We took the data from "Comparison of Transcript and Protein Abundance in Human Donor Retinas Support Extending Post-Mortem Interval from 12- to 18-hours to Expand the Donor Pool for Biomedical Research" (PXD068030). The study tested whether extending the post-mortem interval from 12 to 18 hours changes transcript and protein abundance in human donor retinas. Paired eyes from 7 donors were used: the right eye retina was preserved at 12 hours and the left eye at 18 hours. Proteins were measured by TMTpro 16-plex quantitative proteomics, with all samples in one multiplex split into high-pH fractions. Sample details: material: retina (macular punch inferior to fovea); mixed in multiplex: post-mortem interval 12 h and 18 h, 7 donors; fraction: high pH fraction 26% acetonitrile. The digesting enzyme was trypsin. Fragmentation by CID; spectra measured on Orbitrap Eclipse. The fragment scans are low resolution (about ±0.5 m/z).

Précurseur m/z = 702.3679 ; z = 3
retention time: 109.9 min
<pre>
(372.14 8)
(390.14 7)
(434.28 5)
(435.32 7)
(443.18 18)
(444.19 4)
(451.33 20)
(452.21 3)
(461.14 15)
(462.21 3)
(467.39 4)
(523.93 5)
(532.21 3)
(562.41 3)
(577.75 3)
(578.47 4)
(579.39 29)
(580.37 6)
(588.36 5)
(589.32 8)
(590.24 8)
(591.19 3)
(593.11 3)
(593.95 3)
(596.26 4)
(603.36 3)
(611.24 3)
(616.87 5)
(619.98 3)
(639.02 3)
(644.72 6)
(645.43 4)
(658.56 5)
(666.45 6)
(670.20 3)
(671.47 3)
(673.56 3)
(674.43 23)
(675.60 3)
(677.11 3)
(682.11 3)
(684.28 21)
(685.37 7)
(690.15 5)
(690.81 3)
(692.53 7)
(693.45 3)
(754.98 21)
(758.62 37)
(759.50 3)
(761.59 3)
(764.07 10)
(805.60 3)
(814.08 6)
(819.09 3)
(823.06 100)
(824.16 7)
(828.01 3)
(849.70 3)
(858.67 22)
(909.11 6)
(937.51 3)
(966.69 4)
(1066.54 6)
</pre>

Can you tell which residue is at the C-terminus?
The residue is lysine (K).

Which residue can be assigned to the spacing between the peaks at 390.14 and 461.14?
The gap amounts to 71.00; the matching residue is alanine (A) at residue mass 71.04.

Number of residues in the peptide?
The peptide has 15 residues.

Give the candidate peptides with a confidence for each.
#1 (+42.01)-MDTAEDPAWLQLLQK(+304.21) (secure)

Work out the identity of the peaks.
372.14: b(3)-18; 390.14: b(3); 434.28: y(1)-17; 443.18: b(4)-18; 444.19: b(4)-18 isotope; 451.33: y(1); 452.21: y(1) isotope; 461.14: b(4); 462.21: b(4) isotope; 579.39: y(2); 580.37: y(2) isotope; 590.24: b(5); 591.19: b(5) isotope; 616.87: y(7)^2+; 674.43: y(3)-18; 675.60: y(3)-18 isotope; 754.98: b(13)-18^2+; 758.62: y(10)^2+; 764.07: b(13)^2+; 805.60: y(4); 823.06: y(11)^2+; 858.67: y(12)^2+; 909.11: y(13)^2+

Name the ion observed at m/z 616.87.
That peak, m/z 616.87, is y(7)^2+: the last 7 residues (WLQLLQK), charge 2+.

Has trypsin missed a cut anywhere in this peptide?
The peptide contains none.